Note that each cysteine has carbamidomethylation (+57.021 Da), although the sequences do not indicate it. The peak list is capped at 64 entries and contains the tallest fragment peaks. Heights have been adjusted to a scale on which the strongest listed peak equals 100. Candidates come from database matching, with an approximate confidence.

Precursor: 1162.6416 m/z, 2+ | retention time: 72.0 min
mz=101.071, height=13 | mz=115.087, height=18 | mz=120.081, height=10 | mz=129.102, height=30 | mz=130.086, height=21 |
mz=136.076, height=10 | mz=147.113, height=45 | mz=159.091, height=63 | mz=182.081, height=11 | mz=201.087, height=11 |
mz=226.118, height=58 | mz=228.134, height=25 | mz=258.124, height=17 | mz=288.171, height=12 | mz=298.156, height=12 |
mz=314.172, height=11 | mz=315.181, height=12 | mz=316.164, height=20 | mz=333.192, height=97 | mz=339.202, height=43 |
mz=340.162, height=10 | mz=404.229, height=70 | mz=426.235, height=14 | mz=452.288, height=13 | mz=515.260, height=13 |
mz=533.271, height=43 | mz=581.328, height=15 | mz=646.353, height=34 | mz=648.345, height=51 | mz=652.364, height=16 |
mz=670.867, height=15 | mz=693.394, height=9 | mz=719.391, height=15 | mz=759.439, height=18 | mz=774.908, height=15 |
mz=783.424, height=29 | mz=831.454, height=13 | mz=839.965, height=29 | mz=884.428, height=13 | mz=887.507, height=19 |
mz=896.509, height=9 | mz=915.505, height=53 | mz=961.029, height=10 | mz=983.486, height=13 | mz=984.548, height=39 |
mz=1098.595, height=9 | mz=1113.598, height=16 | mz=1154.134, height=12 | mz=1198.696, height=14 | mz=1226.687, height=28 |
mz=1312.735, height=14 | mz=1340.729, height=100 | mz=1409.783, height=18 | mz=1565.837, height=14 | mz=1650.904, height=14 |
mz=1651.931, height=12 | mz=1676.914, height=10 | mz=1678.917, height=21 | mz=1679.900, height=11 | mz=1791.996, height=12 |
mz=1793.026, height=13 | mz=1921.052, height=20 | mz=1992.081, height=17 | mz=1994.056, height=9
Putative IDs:
1. LNYTRPGLPTLNPQLLEAWK | 0.99
Elemental formula: C108H170N28O29; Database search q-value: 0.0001; Precursor neutral mass: 2323.269 Da
Marked peaks: immonium Q (101.07), y1-H2O (129.10), y1-NH3 (130.09), immonium Y (136.08), y1 (147.11), immonium W (159.09), EA internal (201.09), PQ internal (226.12), b2 (228.13), AW internal (258.12), LEA internal (314.17), y2-H2O (315.18), y2-NH3 (316.16), y2 (333.19), PQL internal (339.20), NPQ internal (340.16), y3 (404.23), PTLN internal (426.24), PQLL internal (452.29), y4-H2O (515.26), y4 (533.27), PQLLE internal (581.33), y5 (646.35), b5 (648.35), PQLLEA internal (652.36), b12(2+) (670.87), b13(2+) (719.39), y6 (759.44), b14-NH3(2+) (774.91), b14(2+) (783.42), b15-NH3(2+) (831.45), b15(2+) (839.97), a8 (887.51), b16(2+) (896.51), b8 (915.51), b17(2+) (961.03), y8 (984.55), y9 (1098.60), b10 (1113.60), p-NH3(2+) (1154.13), a11 (1198.70), b11 (1226.69), y11 (1312.74), b12 (1340.73), y12 (1409.78), b14 (1565.84), b15 (1678.92), b16 (1792.00), b17 (1921.05), b18 (1992.08)

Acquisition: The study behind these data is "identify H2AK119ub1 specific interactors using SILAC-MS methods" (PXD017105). Origin (species): Homo sapiens. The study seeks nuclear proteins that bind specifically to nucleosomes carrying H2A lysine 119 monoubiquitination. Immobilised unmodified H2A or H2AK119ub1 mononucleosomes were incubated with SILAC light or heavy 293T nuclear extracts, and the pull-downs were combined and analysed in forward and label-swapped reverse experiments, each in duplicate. Conditions of this sample: strain: HEK293T; material: nuclear extract pull-down; extract: mononucleosome pull-down, in-gel digest; bait: H2AK119ub1 mononucleosome and unmodified H2A mononucleosome mixed. Proteolysis: trypsin. The peptide ions were fragmented by HCD; the mass spectrometer was Q Exactive.